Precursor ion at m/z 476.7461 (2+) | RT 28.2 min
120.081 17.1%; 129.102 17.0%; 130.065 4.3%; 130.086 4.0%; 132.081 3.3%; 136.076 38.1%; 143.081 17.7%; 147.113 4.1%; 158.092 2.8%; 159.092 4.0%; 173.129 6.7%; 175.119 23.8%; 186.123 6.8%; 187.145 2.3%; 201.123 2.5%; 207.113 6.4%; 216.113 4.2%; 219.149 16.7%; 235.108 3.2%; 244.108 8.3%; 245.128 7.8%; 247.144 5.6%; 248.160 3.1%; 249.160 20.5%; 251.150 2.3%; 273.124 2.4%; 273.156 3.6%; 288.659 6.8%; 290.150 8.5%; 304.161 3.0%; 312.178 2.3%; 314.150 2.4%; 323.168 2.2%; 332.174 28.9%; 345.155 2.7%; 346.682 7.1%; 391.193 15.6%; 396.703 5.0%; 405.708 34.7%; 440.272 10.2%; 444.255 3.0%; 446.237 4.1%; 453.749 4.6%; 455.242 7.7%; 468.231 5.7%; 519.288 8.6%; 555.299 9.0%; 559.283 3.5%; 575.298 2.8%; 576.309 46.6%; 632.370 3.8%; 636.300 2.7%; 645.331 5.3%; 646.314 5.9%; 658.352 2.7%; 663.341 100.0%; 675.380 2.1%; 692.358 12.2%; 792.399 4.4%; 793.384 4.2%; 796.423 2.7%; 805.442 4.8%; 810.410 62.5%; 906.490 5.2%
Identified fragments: 175.12 is y1+, 304.16 is y2+, 391.19 is y3+, 519.29 is y4+, 576.31 is y5+, 288.66 is y5++, 663.34 is y6+, 332.17 is y6++, 810.41 is y7+, 405.71 is y7++, 143.08 is b1+, 290.15 is b2+, 158.09 is y1-NH3+, 559.28 is y5-NH3+, 645.33 is y6-H2O+, 646.31 is y6-NH3+, 323.17 is y6-H2O++, 792.40 is y7-H2O+, 793.38 is y7-NH3+, 396.70 is y7-H2O++, 468.23 is p-NH3++, 186.12 is internal GK, 207.11 is internal FS-CO, 235.11 is internal FS, 273.16 is internal SGK, 120.08 is imm. F
Peptide: (+43.01)-VFSGKSER
ID confidence: near certain
Modified residues: carbamylation on the N-terminus
Monoisotopic mass: 951.4774 Da
Precursor error: +0.3 ppm
Intensity explained: 63%
Bonds covered: 7 of 7
Species: Homo sapiens
Neutral mass: 951.478 Da
Stretches of unproven order: none

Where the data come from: Sampled organism(s): Homo sapiens. Sample conditions: clinical group: histologically normal; time: fetal; material: ovary; extract: basic reversed-phase peptide fractionation; method: basic reversed-phase fractionation, LTQ Orbitrap Elite; fraction: 01. Protein digestion was performed with trypsin. Dissociation method: HCD.